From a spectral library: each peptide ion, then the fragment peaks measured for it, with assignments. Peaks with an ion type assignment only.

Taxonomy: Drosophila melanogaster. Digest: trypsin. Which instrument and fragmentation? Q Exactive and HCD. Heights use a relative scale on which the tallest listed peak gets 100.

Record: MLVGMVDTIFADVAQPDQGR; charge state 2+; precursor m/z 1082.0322
-----
104.053: 16 <imm(M)>
120.081: 10 <imm(F)>
175.119: 9 <y1>
189.069: 7 <internal GM>
217.137: 47 <a2>
232.140: 10 <y2>
245.132: 44 <b2>
288.137: 22 <internal VGM>
343.173: 8 <y3-NH3>
344.202: 8 <b3>
360.199: 77 <y3>
401.221: 21 <b4>
403.163: 7 <internal GMVD>
532.262: 19 <b5>
555.252: 13 <y5-NH3>
572.278: 100 <y5>
631.332: 7 <b6>
683.314: 9 <y6-NH3>
700.336: 19 <y6>
771.374: 36 <y7>
829.397: 7 <b8-H2O>
847.403: 6 <b8>
870.442: 44 <y8>
985.470: 29 <y9>
1056.506: 39 <y10>
1203.574: 89 <y11>
1316.661: 22 <y12>
1417.704: 20 <y13>
1532.732: 36 <y14>
1631.805: 18 <y15>
1819.869: 9 <y17>
-----
P(correct): 99%

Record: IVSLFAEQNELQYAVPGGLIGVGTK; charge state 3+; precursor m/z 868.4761
-----
101.071: 9 <imm(Q)>
120.081: 13 <imm(F)>
129.102: 7 <y1-H2O>
136.076: 46 <imm(Y)>
147.113: 5 <y1>
173.128: 4 <internal SL-CO>
185.165: 14 <a2>
201.123: 5 <internal SL>
212.102: 7 <internal PGG>
213.160: 12 <b2>
235.108: 7 <internal YA>
242.150: 6 <internal LQ>
244.093: 5 <internal NE>
282.181: 10 <b3-H2O>
300.191: 9 <b3>
305.182: 7 <y3>
325.187: 13 <internal AVPG>
363.166: 5 <internal QYA>
395.265: 6 <b4-H2O>
404.252: 4 <y4>
438.272: 6 <internal PGGLI>
449.771: 23 <y10 2+>
461.273: 26 <y5>
485.237: 5 <internal QNEL>
495.293: 7 <internal PGGLIG>
560.346: 4 <b5>
574.356: 9 <y6>
744.460: 5 <y8>
801.486: 10 <y9>
880.528: 5 <y10-H2O>
898.535: 100 <y10>
997.608: 10 <y11>
1068.640: 6 <y12>
1131.567: 14 <b10>
1244.652: 4 <b11>
-----
P(correct): 99%

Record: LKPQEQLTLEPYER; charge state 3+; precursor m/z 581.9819
-----
101.071: 5 <imm(Q)>
102.055: 11 <imm(E)>
136.076: 10 <imm(Y)>
175.119: 22 <y1>
187.144: 11 <internal LT-CO>
215.139: 9 <internal LT>
226.118: 18 <internal PQ>
233.128: 6 <internal PY-CO>
242.186: 11 <b2>
243.132: 4 <internal LE>
258.108: 3 <internal QE>
261.123: 4 <internal PY>
282.642: 19 <y4 2+>
304.162: 6 <y2>
355.161: 15 <internal PQE>
467.224: 12 <y3>
483.217: 13 <internal PQEQ>
547.251: 9 <y4-NH3>
564.273: 100 <y4>
596.302: 10 <internal PQEQL>
675.309: 8 <y5-H2O>
693.320: 23 <y5>
697.350: 5 <internal PQEQLT>
707.372: 3 <b6-NH3>
724.398: 6 <b6>
806.404: 24 <y6>
907.453: 16 <y7>
920.521: 6 <b8-H2O>
938.535: 6 <b8>
1020.534: 4 <y8>
-----
P(correct): 98%